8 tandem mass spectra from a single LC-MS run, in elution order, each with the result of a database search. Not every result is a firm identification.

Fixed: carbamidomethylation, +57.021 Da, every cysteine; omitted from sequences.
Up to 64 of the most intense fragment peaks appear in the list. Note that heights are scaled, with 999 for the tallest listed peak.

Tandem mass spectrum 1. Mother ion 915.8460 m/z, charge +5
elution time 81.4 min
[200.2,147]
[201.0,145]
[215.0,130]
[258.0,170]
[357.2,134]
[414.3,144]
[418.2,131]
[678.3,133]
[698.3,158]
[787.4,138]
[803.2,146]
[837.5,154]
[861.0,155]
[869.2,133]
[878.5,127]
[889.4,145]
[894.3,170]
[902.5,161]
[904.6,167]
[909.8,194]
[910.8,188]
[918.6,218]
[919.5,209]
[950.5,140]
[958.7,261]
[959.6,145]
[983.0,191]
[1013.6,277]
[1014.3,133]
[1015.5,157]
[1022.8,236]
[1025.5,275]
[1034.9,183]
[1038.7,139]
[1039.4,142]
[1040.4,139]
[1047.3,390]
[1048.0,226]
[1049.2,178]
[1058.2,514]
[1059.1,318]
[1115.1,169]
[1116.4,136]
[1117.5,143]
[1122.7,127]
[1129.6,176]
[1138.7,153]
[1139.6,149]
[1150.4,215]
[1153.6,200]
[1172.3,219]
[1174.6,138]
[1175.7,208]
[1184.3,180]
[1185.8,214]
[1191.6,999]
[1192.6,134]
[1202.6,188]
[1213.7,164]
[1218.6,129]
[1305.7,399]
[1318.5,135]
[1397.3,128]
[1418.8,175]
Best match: KHEAFESDLAAHQ[Deamidated]DRVEQIAAIAQELNELDYHDAVNVNDR
Certainty: speculative
Alternative assignments: KHEAFESDLAAHQDRVEQIAAIAQELNELDYHDAVNVNDR at M+1 (speculative); KHEAFESDLAAHQDR[Deamidated]VEQIAAIAQELNELDYHDAVNVNDR (speculative)
Annotated peaks (best match): 1058.2 y18++ | 1305.7 y23++ | 1047.3 b18++ | 958.7 y16++ | 918.6 b16++ | 1185.8 y21++ | 983.0 b17++ | 1202.6 y10+ | 902.5 y8+ | 698.3 y6-H2O+ | 837.5 y14++ | 1039.4 y9+ | 787.4 y7+ | 1174.6 b21++ | 869.2 b15++

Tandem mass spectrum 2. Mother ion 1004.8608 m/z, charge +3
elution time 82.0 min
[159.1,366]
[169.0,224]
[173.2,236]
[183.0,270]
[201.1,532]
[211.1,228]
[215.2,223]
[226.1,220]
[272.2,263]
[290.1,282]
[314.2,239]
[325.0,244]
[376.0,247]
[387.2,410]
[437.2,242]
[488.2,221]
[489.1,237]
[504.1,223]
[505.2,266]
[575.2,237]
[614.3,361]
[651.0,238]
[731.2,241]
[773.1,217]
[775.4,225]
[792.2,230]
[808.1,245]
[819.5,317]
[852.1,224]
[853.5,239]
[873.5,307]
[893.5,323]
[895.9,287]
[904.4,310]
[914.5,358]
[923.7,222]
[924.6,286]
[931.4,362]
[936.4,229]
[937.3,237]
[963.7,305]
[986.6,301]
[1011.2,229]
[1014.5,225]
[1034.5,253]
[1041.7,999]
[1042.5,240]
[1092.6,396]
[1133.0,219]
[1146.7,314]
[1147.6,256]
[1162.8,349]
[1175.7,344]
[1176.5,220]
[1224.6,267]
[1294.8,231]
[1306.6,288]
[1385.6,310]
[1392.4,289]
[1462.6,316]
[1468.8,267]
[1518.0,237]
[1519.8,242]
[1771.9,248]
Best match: SLLSSAENEPPVPLVSNWRPPQPINNR[Deamidated]
Certainty: fair
Alternative assignments: SLLSSAENEPPVPLVSNWRPPQPINN[Deamidated]R (speculative)
These differ only in where the modification sits.
From protein: Carbonic anhydrase 3 (CA3, P07451)
Annotated peaks (best match): 1041.7 y18++ | 201.1 b2+ | 1092.6 y9+ | 159.1 immonium W | 931.4 b9+ | 614.3 y5+ | 1162.8 y20++ | 1306.6 y23++ | 290.1 y2+ | 183.0 b2-H2O+ | 1224.6 b12+ | 1771.9 y15-NH3+ | 314.2 b3+ | 173.2 a2+ | 936.4 y8+ | 488.2 b5+

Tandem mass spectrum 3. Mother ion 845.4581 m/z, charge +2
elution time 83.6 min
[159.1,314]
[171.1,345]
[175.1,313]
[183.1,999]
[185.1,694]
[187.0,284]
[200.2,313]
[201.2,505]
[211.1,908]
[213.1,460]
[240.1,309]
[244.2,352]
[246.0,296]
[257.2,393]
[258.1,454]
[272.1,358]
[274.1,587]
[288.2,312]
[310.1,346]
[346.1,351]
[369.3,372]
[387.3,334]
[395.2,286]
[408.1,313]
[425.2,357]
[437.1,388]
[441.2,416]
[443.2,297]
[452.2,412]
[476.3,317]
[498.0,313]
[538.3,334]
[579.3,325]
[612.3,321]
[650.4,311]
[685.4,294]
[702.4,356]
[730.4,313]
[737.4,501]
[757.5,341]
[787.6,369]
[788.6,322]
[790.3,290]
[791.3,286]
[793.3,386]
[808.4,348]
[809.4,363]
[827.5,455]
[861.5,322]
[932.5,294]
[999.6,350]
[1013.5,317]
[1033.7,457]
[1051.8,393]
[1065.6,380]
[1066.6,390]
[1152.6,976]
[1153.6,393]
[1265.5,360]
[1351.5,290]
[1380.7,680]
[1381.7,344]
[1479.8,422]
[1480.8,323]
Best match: PLVDLSYDSALEVLR
Certainty: firm
Formula: C76H124N18O25
Monoisotopic mass: 1688.8985 Da
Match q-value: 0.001
From protein: Nitric oxide synthase 1 (NOS1, P29475)
Order taken from the database: P1-L2, Y7-D8, S9-E12
Annotated peaks: 183.1 a2+ | 1152.6 y10+ | 211.1 b2+ | 1380.7 y12+ | 1479.8 y13+ | 1153.6 y10+ 13C | 1065.6 y9+ | 369.3 y3-H2O+ | 787.6 y7+ | 1265.5 y11+ | 425.2 b4+ | 310.1 b3+ | 1381.7 y12+ 13C | 538.3 b5+ | 387.3 y3+ | 1480.8 y13+ 13C | 175.1 y1+ | 288.2 y2+ | 443.2 y8-H2O++ or y8-NH3++

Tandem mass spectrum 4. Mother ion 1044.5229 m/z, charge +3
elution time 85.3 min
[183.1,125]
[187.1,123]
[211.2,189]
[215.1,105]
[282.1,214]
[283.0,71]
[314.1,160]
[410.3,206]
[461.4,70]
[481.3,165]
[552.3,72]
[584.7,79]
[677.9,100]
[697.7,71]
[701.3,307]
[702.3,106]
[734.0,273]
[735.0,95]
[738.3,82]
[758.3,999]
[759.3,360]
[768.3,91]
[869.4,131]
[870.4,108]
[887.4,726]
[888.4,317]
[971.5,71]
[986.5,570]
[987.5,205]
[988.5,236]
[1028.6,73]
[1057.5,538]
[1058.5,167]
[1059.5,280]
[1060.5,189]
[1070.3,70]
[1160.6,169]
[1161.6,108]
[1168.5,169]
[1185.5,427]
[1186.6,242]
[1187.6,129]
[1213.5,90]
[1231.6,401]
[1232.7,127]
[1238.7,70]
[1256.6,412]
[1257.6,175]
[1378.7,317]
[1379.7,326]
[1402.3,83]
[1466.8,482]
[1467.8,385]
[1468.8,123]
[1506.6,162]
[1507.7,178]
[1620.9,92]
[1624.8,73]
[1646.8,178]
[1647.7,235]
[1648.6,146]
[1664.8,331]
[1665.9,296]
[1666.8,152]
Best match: DVVFNYLHATAFQGTPLAQAVEGPSENVR at M+1
Certainty: fair
Alternative assignments: DVVFNYLHATAFQ[Deamidated]GTPLAQAVEGPSENVR (speculative)
From protein: Cytochrome b-c1 complex subunit 1, mitochondrial (UQCRC1, P31930)
Annotated peaks (best match): 758.3 y7+ | 887.4 y8+ | 986.5 y9+ | 1057.5 y10+ | 1466.8 y14+ | 1185.5 y11+ | 1256.6 y12+ | 1231.6 b11+ | 1467.8 y14+ 13C | 759.3 y7+ 13C | 1664.8 b15+ | 1379.7 b12+ 13C | 1378.7 b12+ | 888.4 y8+ 13C | 701.3 y6+ | 1665.9 b15+ 13C | 1059.5 b9+ | 734.0 y14++ | 1186.6 y11+ 13C | 988.5 b8+ | 987.5 y9+ 13C | 1060.5 b9+ 13C | 1646.8 b15-H2O+ | 1257.6 y12+ 13C | 1168.5 y11-NH3+ | 1160.6 b10+ | 1058.5 y10+ 13C | 1506.6 b13+ | 314.1 b3+ | 869.4 y8-H2O+ | 1232.7 b11+ 13C | 187.1 a2+ | 1161.6 b10+ 13C | 702.3 y6+ 13C | 215.1 b2+ | 1213.5 b11-H2O+ | 738.3 b6+ | 1624.8 y16+ | 1028.6 b19-H2O++ | 971.5 b8-NH3+ | 461.4 b4+ | 1238.7 y12-H2O+

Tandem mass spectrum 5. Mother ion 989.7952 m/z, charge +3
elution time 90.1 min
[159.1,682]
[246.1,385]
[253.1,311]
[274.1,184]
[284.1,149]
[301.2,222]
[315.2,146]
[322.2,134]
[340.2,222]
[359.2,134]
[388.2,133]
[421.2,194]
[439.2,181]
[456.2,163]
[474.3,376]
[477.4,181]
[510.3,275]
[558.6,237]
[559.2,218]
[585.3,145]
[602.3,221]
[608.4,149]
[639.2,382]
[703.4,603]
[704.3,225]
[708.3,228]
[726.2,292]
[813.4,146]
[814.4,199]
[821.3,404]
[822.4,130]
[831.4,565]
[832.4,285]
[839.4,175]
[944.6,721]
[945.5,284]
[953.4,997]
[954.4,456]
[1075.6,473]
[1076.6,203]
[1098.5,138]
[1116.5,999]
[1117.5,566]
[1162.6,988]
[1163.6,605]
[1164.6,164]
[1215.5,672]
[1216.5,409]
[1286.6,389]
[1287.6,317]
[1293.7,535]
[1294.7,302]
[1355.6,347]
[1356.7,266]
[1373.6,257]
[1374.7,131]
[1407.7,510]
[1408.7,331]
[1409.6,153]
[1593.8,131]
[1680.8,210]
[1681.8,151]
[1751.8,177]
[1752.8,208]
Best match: DHSVAESLNYVASWNMSMLQTQDLVK at M+1
Certainty: tentative
Alternative assignments: DHSVAESLNYVASWN[Deamidated]MSMLQTQDLVK (speculative); DHSVAESLN[Deamidated]YVASWNMSMLQTQDLVK (speculative)
From protein: Delta(3,5)-Delta(2,4)-dienoyl-CoA isomerase, mitochondrial (ECH1, Q13011)
Annotated peaks (best match): 1116.5 b10+ | 953.4 b9+ | 1162.6 y10+ | 944.6 y8+ | 159.1 immonium W | 1215.5 b11+ | 1163.6 y10+ 13C | 703.4 y6+ | 1117.5 b10+ 13C | 831.4 y7+ | 1293.7 y11+ | 1407.7 y12+ | 1075.6 y9+ | 954.4 b9+ 13C | 1216.5 b11+ 13C | 821.3 b8-H2O+ | 1286.6 b12+ | 246.1 y2+ | 639.2 b6+ | 474.3 y4+ | 1355.6 b13-H2O+ | 1408.7 y12+ 13C | 1287.6 b12+ 13C | 253.1 b2+ | 1294.7 y11+ 13C | 726.2 b7+ | 832.4 y7+ 13C | 945.5 y8+ 13C | 510.3 b5+ | 1356.7 b13-H2O+ 13C | 1373.6 b13+ | 708.3 b7-H2O+ | 704.3 y6+ 13C | 340.2 b3+ | 602.3 y5+ | 559.2 b10++ | 1680.8 y14+ | 1752.8 y15+ 13C | 1076.6 y9+ 13C | 814.4 y7-NH3+ | 421.2 b4-H2O+ | 477.4 b9++ | 439.2 b4+ | 1751.8 y15+ | 839.4 b8+ | 456.2 y4-H2O+ | 1681.8 y14+ 13C | 608.4 b11++ | 813.4 y7-H2O+ | 585.3 y5-NH3+ | 1098.5 b10-H2O+ | 359.2 y3+ | 322.2 b3-H2O+ | 1593.8 y13+ | 1374.7 b13+ 13C | 822.4 b8-H2O+ 13C

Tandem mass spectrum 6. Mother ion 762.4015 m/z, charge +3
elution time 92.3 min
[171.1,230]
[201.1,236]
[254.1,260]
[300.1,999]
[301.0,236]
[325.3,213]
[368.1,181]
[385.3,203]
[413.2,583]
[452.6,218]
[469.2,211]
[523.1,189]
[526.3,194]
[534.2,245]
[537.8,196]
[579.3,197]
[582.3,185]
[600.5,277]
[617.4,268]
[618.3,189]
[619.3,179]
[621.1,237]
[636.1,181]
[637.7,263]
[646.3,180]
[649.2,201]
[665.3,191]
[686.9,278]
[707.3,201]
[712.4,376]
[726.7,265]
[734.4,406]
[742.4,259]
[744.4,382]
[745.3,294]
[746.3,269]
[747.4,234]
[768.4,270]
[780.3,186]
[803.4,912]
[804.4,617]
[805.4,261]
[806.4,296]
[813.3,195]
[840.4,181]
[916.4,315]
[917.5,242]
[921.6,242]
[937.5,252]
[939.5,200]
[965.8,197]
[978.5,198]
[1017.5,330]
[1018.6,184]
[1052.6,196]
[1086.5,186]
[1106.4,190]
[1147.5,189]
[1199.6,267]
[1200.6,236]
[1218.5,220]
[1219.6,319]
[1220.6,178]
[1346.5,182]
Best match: AVEILADIIQ[Deamidated]NSTLGEAEIER
Certainty: tentative
Alternative assignments: AVEILADIIQN[Deamidated]STLGEAEIER (speculative)
These differ only in where the modification sits.
Annotated peaks (best match): 300.1 b3+ | 803.4 y7+ | 413.2 b4+ | 712.4 b7+ | 1017.5 y9+ | 916.4 y8+ | 746.3 y6+ | 617.4 y5+ | 534.2 b10++ | 171.1 b2+ | 1218.5 y11+ | 385.3 a4+ | 579.3 b6-H2O+ | 526.3 b5+ | 582.3 b11-H2O++ | 1018.6 y9+ 13C

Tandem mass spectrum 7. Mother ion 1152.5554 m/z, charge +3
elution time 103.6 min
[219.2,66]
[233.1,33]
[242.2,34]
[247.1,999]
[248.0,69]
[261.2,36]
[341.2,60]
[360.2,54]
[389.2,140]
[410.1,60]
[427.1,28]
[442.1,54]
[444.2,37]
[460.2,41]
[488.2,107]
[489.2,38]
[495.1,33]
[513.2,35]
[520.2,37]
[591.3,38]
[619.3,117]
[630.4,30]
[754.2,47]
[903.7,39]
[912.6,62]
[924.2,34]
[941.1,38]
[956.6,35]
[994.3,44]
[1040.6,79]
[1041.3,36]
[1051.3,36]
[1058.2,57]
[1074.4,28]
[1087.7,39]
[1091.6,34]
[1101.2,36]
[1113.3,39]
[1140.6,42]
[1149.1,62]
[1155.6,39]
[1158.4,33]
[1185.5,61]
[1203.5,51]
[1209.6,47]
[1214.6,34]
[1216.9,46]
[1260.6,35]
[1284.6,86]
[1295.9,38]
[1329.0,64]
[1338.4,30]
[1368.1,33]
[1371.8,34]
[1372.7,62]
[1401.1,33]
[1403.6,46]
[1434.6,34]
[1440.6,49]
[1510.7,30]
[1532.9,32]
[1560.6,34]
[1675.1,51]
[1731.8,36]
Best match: VFLQMPSEQAAGLYAGQYVHSSFSGYLLYPM at M+1
Certainty: tentative
Annotated peaks: 247.1 y2+ or b2+ | 619.3 b5+ | 488.2 b4+ | 219.2 a2+ | 1372.7 b13+ | 1185.5 b11-NH3+ | 410.1 y3+ | 360.2 b3+ | 460.2 a4+ | 489.2 b4+ 13C | 591.3 a5+ | 1401.1 b26-H2O++

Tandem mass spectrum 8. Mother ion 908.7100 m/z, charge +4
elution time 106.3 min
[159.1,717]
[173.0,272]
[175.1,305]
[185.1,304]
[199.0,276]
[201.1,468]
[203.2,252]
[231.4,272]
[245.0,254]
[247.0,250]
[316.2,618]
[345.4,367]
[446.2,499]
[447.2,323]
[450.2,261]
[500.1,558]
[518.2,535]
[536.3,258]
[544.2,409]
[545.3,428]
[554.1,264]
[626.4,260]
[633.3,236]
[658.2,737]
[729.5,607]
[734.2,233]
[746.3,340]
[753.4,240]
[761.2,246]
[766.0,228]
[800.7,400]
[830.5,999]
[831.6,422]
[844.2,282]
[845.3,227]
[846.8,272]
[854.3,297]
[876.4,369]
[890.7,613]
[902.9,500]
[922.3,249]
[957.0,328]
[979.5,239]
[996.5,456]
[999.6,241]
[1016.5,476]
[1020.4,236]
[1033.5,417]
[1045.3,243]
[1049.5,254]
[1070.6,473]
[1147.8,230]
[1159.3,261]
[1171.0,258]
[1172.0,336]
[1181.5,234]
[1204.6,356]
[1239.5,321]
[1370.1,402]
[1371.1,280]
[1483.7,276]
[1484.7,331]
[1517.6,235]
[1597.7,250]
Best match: SLDMAIDPDSLTYTVQHQVLGSDQWTALVTGLR at M+1
Certainty: good
Formula: C159H252N42O53S
Monoisotopic mass: 3629.8036 Da
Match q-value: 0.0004
From protein: Striated muscle preferentially expressed protein kinase (SPEG, Q15772)
Order taken from the database: S1-L2, M4-A5, I6-D7, P8-S10, L11-Q16, H17-Q24, G31-L32
Annotated peaks: 830.5 y8+ | 658.2 y6+ | 159.1 immonium W | 316.2 b3+ | 729.5 y7+ | 518.2 b5+ | 446.2 y4+ | 1016.5 y9+ | 201.1 b2+ | 545.3 y5+ | 831.6 y8+ 13C | 876.4 b16++ | 345.4 y3+ | 746.3 b7+ | 175.1 y1+ | 173.0 a2+ or y3++ | 1049.5 b19-NH3++ or b19-H2O++ | 1045.3 b10+ | 999.6 y9-NH3+ or b18-H2O++

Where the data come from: The sample is from Homo sapiens. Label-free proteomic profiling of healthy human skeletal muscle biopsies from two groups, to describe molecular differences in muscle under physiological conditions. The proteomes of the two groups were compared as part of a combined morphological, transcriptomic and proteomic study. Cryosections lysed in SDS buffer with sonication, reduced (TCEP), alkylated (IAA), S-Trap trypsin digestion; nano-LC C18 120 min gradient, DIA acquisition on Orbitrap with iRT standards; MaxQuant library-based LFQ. Sample details: material: skeletal muscle biopsy; clinical group: healthy (no neuromuscular disorder); extract: whole tissue protein lysate, tryptic digest. Proteins were cut into peptides with trypsin. Note that the data were acquired on Orbitrap Fusion Lumos with HCD fragmentation. Fragments were measured at unit resolution, so match them within 0.5 m/z.